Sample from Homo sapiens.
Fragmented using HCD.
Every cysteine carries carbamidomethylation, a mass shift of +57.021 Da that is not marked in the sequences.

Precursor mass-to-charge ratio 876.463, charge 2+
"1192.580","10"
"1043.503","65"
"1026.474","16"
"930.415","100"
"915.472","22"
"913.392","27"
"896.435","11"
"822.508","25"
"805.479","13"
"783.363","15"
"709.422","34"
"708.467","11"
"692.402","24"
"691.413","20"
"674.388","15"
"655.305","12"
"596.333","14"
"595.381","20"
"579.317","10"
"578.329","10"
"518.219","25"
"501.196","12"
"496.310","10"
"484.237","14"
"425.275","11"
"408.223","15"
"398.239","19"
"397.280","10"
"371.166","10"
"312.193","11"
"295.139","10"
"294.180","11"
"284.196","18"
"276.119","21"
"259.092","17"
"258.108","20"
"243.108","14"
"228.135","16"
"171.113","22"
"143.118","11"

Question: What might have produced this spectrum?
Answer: AVLNPTIIPESVAGNQE
Chance of being right: 99%
Alternative assignments: nothing close

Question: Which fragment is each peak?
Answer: 143.12 = a_2; 171.11 = b_2; 228.14 = int. LN; 243.11 = int. NQ; 258.11 = y_2-18; 259.09 = y_2-17; 276.12 = y_2; 284.20 = b_3; 294.18 = int. PTI-18; 312.19 = int. PTI; 371.17 = int. AGNQ; 398.24 = b_4; 425.28 = int. PTII; 484.24 = int. PESVA; 501.20 = y_5-17; 518.22 = y_5; 578.33 = b_6-18; 579.32 = b_6-17; 596.33 = b_6; 691.41 = b_7-18; 692.40 = b_7-17; 709.42 = b_7; 805.48 = b_8-17; 822.51 = b_8; 913.39 = y_9-17; 930.42 = y_9; 1026.47 = y_10-17; 1043.50 = y_10

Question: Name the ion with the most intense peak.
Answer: It is y_9 at m/z 930.415: the last 9 residues (PESVAGNQE), charge 1+.

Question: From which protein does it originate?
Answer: Transcription initiation factor TFIID subunit 2 (TAF2, Q6P1X5), residues 1003 to 1019.

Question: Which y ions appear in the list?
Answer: y2, y5, y9 and y10.